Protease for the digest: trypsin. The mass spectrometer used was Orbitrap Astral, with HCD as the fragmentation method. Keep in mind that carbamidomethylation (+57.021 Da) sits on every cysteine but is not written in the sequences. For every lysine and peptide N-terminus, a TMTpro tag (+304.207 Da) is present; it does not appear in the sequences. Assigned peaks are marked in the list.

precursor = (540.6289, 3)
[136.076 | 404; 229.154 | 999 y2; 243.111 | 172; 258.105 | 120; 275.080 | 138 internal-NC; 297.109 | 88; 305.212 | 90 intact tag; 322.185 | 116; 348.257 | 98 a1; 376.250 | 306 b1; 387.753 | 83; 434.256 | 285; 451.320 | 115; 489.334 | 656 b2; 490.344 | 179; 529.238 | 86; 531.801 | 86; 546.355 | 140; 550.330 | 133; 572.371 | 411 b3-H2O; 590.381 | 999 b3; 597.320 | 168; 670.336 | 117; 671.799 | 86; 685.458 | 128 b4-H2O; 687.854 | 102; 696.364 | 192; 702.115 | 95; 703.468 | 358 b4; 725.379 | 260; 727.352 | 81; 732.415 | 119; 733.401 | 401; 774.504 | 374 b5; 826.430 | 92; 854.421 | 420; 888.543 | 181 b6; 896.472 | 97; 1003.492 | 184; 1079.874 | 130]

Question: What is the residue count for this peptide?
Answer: It has 12 residues.

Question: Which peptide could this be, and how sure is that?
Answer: AITIANQTNCPL [0.99]

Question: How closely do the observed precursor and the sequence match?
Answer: The calculated m/z is 540.6297, so the error is -1.5 ppm.